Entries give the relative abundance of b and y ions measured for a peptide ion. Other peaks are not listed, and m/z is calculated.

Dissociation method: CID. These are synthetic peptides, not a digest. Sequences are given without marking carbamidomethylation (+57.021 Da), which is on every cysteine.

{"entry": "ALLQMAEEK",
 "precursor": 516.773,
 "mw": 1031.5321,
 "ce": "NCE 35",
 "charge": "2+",
 "mz": [147.113, 185.128, 276.155, 298.213, 368.171, 405.198, 424.713, 426.271, 476.235, 481.255, 557.312, 607.276, 628.349, 735.334, 757.391, 848.418, 886.434, 961.502],
 "intensity": [1, 25, 10, 20, 1, 20, 95, 14, 27, 9, 14, 55, 17, 74, 11, 100, 9, 1],
 "assignment": ["y1", "b2", "y2", "b3", "y6^2+", "y3", "y7^2+", "b4", "y4", "y8^2+", "b5", "y5", "b6", "y6", "b7", "y7", "b8", "y8"]}

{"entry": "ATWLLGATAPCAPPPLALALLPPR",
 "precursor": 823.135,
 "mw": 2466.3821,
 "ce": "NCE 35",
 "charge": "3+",
 "mz": [272.172, 298.200, 359.171, 369.224, 390.261, 425.779, 472.255, 482.309, 482.321, 530.847, 579.374, 585.340, 595.393, 627.900, 642.361, 663.419, 666.430, 713.398, 743.434, 779.514, 791.961, 814.446, 850.551, 878.003, 885.483, 913.521, 963.635, 982.536, 1060.688, 1142.566, 1157.740, 1198.680, 1213.603, 1254.793, 1310.656],
 "intensity": [1, 1, 1, 60, 1, 1, 1, 15, 15, 3, 8, 4, 13, 100, 1, 4, 8, 2, 3, 9, 18, 36, 3, 2, 3, 3, 2, 1, 5, 2, 8, 1, 12, 8, 1],
 "assignment": ["y2", "y5^2+", "b3", "y3", "y7^2+", "y8^2+", "b4", "y4", "y9^2+", "y10^2+", "y11^2+", "b5", "y5", "y12^2+", "b6", "y13^2+", "y6", "b7", "y14^2+", "y7", "y15^2+", "b8", "y8", "y17^2+", "b9", "y18^2+", "y9", "b10", "y10", "b11", "y11", "y23^2+", "b12", "y12", "b13"]}

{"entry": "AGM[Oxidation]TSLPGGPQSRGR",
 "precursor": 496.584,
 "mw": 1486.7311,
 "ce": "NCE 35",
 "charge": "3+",
 "mz": [175.119, 194.624, 232.140, 238.140, 276.101, 302.170, 350.696, 377.149, 379.207, 388.242, 407.718, 456.244, 464.181, 475.274, 512.786, 556.302, 577.265, 603.332, 606.826, 628.806, 657.317, 674.318, 680.344, 700.385, 731.339, 757.406, 788.361, 885.413, 911.481],
 "intensity": [1, 1, 1, 1, 6, 1, 1, 8, 2, 1, 3, 100, 8, 17, 32, 41, 8, 1, 65, 1, 1, 1, 8, 2, 1, 1, 1, 1, 1],
 "assignment": ["y1", "y3^2+", "y2", "y4^2+", "b3", "y5^2+", "y6^2+", "b4", "y7^2+", "y3", "y8^2+", "y9^2+", "b5", "y4", "y10^2+", "y11^2+", "b6", "y5", "y12^2+", "b13^2+", "b14^2+", "b7", "y13^2+", "y6", "b8", "y7", "b9", "b10", "y9"]}

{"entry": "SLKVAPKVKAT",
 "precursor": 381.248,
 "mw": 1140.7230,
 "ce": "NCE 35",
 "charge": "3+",
 "mz": [120.066, 160.102, 165.113, 191.103, 201.123, 209.637, 214.647, 250.166, 273.684, 298.692, 319.198, 329.218, 357.729, 362.739, 407.263, 412.274, 418.266, 428.287, 471.311, 476.321, 499.324, 511.840, 527.853, 546.361, 596.377, 643.414, 714.451, 724.472, 813.519, 823.540, 951.635],
 "intensity": [3, 1, 1, 2, 7, 1, 1, 1, 1, 1, 2, 1, 3, 1, 8, 4, 10, 5, 100, 8, 11, 8, 3, 4, 3, 6, 5, 1, 3, 2, 1],
 "assignment": ["y1", "y3^2+", "b3^2+", "y2", "b2", "y4^2+", "b4^2+", "b5^2+", "y5^2+", "b6^2+", "y3", "b3", "y7^2+", "b7^2+", "y8^2+", "b8^2+", "y4", "b4", "y9^2+", "b9^2+", "b5", "b10^2+", "y10^2+", "y5", "b6", "y6", "y7", "b7", "y8", "b8", "b9"]}

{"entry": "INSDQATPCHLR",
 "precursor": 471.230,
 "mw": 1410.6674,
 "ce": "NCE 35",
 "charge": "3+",
 "mz": [175.119, 213.135, 228.134, 288.203, 293.150, 315.166, 341.676, 392.200, 425.262, 427.719, 430.193, 491.748, 549.261, 558.252, 562.743, 585.293, 592.777, 619.285, 629.289, 649.799, 682.345, 730.337, 783.393, 827.389, 854.430, 982.489, 987.420, 1124.479],
 "intensity": [2, 1, 18, 1, 1, 4, 28, 10, 3, 8, 4, 10, 9, 2, 2, 7, 100, 1, 4, 87, 21, 2, 2, 1, 1, 1, 1, 1],
 "assignment": ["y1", "y3^2+", "b2", "y2", "y4^2+", "b3", "y5^2+", "y6^2+", "y3", "y7^2+", "b4", "y8^2+", "y9^2+", "b5", "b10^2+", "y4", "y10^2+", "b11^2+", "b6", "y11^2+", "y5", "b7", "y6", "b8", "y7", "y8", "b9", "b10"]}

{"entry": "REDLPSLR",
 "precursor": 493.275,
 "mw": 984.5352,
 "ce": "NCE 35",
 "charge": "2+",
 "mz": [175.119, 236.648, 286.151, 288.203, 293.190, 306.161, 349.677, 350.703, 375.235, 401.178, 406.219, 415.224, 472.288, 514.262, 585.372, 611.315, 698.347, 700.399, 811.431, 829.441],
 "intensity": [11, 1, 5, 2, 1, 1, 1, 1, 1, 85, 1, 1, 12, 13, 100, 1, 11, 9, 20, 11],
 "assignment": ["y1", "y4^2+", "b2", "y2", "y5^2+", "b5^2+", "b6^2+", "y6^2+", "y3", "b3", "b7^2+", "y7^2+", "y4", "b4", "y5", "b5", "b6", "y6", "b7", "y7"]}

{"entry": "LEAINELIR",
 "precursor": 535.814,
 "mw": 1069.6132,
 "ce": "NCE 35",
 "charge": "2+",
 "mz": [175.119, 243.134, 265.668, 288.203, 314.171, 322.690, 379.232, 401.287, 414.751, 427.255, 479.272, 530.330, 541.298, 644.373, 670.341, 757.457, 783.425, 828.494, 896.509, 957.536],
 "intensity": [5, 37, 1, 14, 21, 1, 1, 9, 6, 13, 5, 7, 1, 48, 4, 22, 6, 100, 6, 3],
 "assignment": ["y1", "b2", "y4^2+", "y2", "b3", "y5^2+", "y6^2+", "y3", "y7^2+", "b4", "y8^2+", "y4", "b5", "y5", "b6", "y6", "b7", "y7", "b8", "y8"]}